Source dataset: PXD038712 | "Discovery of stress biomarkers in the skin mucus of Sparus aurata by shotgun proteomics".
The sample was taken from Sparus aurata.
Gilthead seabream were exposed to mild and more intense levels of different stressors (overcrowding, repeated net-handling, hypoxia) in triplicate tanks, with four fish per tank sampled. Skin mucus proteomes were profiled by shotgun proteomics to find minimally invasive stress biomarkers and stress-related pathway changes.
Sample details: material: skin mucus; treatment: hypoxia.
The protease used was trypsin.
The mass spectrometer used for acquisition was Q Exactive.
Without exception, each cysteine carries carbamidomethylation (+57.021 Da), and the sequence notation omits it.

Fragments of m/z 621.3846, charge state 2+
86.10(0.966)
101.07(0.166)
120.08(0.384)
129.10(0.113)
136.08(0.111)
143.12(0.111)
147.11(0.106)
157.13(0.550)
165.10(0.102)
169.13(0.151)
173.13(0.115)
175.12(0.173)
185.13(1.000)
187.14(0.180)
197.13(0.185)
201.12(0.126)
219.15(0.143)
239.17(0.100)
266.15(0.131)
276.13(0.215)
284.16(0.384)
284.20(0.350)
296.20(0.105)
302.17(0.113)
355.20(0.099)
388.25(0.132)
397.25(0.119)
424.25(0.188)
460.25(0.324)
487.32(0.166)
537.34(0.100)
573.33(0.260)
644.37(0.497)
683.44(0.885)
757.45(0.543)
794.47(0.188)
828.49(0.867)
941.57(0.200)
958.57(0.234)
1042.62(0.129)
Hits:
#1 ALVFQPVVQLK (near certain)
Modifications: none
Theoretical neutral mass: 1240.7543 Da
Backbone bonds with an ion: 6 of 10
Protein's organism: Sparus aurata
Observed mass: 1240.755 Da
Ions assigned:
  86.10 Imm-L/I
  101.07 Imm-Q
  120.08 Imm-F
  129.10 y1-H2O
  147.11 y1
  157.13 a2
  169.13 internal PV-CO
  185.13 b2
  197.13 internal PV
  276.13 internal FQ
  284.20 b3
  296.20 internal PVV
  388.25 y3
  424.25 internal QPVV
  487.32 y4
  537.34 internal PVVQL
  683.44 y6
  794.47 y7-NH3
  958.57 y8
Apparently also in the isolation window: LSTIALALGVER/2 at m/z 621.87, with y1 175.12, b2 201.12, b3 302.17, y4 460.25, y5 573.33, y6 644.37, y7 757.45, y8 828.49, y9 941.57, y10 1042.62